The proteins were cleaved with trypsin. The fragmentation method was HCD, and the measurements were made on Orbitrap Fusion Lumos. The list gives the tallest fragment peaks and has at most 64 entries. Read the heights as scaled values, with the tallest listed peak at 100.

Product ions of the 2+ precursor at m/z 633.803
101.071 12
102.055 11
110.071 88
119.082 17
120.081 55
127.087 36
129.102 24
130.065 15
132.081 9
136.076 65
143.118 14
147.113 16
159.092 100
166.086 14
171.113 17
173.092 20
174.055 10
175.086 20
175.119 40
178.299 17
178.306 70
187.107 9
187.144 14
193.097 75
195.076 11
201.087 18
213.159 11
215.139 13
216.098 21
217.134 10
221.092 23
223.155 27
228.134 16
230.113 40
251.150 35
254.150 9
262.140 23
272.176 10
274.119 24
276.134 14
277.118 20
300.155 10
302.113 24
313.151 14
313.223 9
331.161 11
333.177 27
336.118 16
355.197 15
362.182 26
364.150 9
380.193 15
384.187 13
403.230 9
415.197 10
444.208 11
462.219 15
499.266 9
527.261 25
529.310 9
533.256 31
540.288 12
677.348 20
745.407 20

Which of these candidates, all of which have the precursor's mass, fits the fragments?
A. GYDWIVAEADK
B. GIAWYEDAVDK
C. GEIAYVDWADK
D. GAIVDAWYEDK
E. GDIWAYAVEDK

A, GYDWIVAEADK.

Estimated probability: 99%
Identified fragments: imm. W 159.092 | a2 193.097 | imm. Y 136.076 | y5 533.256 | y3 333.177 | y1-H2O 129.102 | b2 221.092 | y2 262.140 | y7 745.407 | y1 147.113 | b3 336.118 | y4 462.219 | y4-H2O 444.208 | imm. E 102.055 | DWI internal 415.197 | VAE internal 300.155